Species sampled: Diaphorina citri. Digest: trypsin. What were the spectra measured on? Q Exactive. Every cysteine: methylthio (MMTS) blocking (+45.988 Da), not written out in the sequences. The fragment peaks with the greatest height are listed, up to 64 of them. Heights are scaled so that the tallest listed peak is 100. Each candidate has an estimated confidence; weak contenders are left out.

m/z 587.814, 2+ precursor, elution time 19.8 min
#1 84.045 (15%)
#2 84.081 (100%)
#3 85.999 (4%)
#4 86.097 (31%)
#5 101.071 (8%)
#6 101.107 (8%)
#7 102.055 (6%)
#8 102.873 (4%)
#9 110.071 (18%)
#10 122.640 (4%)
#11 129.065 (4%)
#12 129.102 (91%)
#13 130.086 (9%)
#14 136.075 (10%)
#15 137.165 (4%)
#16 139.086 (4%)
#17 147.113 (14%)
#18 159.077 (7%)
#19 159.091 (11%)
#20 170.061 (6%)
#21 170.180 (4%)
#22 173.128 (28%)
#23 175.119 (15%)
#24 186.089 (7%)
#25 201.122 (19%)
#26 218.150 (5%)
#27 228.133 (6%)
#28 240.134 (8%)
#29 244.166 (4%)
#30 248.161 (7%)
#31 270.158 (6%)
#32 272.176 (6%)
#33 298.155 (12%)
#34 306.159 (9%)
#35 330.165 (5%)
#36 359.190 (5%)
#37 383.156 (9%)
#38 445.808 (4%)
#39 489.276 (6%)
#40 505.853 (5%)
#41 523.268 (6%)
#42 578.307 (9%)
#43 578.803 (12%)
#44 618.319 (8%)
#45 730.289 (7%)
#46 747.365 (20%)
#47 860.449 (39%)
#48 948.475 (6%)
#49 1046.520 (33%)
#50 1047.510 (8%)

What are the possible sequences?
KWIEESQVR (prob. 0.99)

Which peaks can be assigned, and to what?
- Imm-E-H2O, 84.045
- Imm-K-NH3, 84.081
- Imm-L/I, 86.097
- Imm-Q, 101.071
- a1, 101.107
- Imm-E, 102.055
- Imm-W, 159.091
- y1, 175.119
- b2-NH3, 298.155
- y4, 489.276
- precursor-H2O^2, 578.803
- y5, 618.319
- y6, 747.365
- y7, 860.449
- y8, 1046.520

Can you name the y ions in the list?
y1, y4, y5, y6, y7 and y8.

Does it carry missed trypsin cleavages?
1 missed, following K1.

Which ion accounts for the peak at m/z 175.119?
The peak at m/z 175.119 is assigned to y1, which represents the last residue (R), charge 1+.

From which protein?
ATP synthase subunit d, mitochondrial (LOC103510015, Q0PXU6), residues 103 to 111.